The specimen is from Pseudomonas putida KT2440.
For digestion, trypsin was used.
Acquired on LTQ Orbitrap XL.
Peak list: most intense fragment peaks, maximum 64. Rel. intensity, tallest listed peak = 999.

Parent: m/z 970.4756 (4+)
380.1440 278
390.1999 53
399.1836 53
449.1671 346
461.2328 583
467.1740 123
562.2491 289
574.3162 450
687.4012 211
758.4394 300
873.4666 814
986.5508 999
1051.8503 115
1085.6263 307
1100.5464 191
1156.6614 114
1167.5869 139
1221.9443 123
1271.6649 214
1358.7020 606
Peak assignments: 390.20: y3, 461.23: y4, 574.32: y5, 687.40: y6, 758.44: y7, 873.47: y8, 986.55: y9, 1085.63: y10, 1156.66: y11, 1271.66: y12, 1358.70: y13, 1100.55: y31+++, 380.14: b3, 467.17: b4, 449.17: b4-H2O, 562.25: b5-H2O
Putative peptide: SEYSLFTSESVSEGHPDKIADQISDAVLDAIIAQDK (90%)
Molecular formula: C168H264N42O63; Error: -0.3 ppm; Explained intensity: 93%; Protein: S-adenosylmethionine synthase (metK, Q88D60); Residues: 2-37; Observed mass: 3877.873 Da